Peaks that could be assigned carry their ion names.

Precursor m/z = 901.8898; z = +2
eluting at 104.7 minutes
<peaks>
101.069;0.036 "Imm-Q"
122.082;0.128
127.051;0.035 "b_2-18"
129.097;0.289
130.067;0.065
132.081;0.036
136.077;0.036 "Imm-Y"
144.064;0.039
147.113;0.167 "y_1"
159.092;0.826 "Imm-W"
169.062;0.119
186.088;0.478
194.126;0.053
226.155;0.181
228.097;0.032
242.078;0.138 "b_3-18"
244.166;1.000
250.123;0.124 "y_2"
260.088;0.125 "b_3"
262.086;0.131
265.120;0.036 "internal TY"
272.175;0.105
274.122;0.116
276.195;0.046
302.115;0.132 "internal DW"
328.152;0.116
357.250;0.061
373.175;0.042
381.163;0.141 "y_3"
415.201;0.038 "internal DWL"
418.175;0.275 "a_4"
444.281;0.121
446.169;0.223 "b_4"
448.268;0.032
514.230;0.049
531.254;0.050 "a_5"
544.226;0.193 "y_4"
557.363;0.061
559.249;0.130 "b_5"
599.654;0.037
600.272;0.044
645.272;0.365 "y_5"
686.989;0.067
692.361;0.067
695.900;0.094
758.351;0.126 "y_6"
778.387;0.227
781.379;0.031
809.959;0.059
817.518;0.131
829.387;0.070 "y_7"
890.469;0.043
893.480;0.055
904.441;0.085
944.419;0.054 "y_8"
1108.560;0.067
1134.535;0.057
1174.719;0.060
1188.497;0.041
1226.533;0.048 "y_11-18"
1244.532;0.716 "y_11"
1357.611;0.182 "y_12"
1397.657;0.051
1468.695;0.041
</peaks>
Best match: GSDWLGDQDAITYMCK - confident
Chemical formula: C77H115N19O27S2; Mass error: -0.0 ppm; Backbone bonds with an ion: 11 of 15; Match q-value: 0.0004; Measured neutral mass: 1801.765 Da; Residues the ladder does not order: G1-D3, G6-Q8

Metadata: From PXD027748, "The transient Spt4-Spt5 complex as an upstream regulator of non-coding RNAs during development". Sampled organism(s): Paramecium tetraurelia. Conditions of this sample: material: whole-cell extract; time: beginning of sexual cycle (meiosis); medium: WGP medium, then starved; extract: anti-FLAG immunoprecipitate. Proteins were digested with trypsin. The measurements were made on Q Exactive.